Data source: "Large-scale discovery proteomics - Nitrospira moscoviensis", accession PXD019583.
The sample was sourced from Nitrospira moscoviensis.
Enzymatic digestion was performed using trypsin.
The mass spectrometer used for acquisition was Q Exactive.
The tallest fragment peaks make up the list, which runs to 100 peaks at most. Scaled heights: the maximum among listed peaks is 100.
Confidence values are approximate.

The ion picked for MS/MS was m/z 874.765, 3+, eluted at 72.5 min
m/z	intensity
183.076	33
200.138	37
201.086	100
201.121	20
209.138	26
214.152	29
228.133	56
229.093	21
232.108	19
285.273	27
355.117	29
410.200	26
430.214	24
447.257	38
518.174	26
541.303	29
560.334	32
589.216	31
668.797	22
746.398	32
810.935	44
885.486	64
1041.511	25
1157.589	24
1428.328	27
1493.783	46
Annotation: 183.08 = b2-H2O+, 200.14 = y2-H2O+, 201.09 = b2+, 201.12 = y2-NH3+, 228.13 = int(IN), 355.12 = int(GC(+57.02)H), 410.20 = b4-H2O+, 447.26 = y4+, 541.30 = b5+, 560.33 = y5+, 746.40 = y7+, 1041.51 = y19++, 1493.78 = y14+
Top candidate: EAINLAGC(+57.02)HYPGHTELLADLTQAK (very likely)
PTMs: carbamidomethylation on C8; Calculated monoisotopic mass: 2621.2908 Da; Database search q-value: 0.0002; Species: Nitrospira moscoviensis; Precursor neutral mass: 2621.273 Da; Order taken from the database: E1-A2, I3-L5, A6-Y10, P11-L17, A18-D19, T21-K24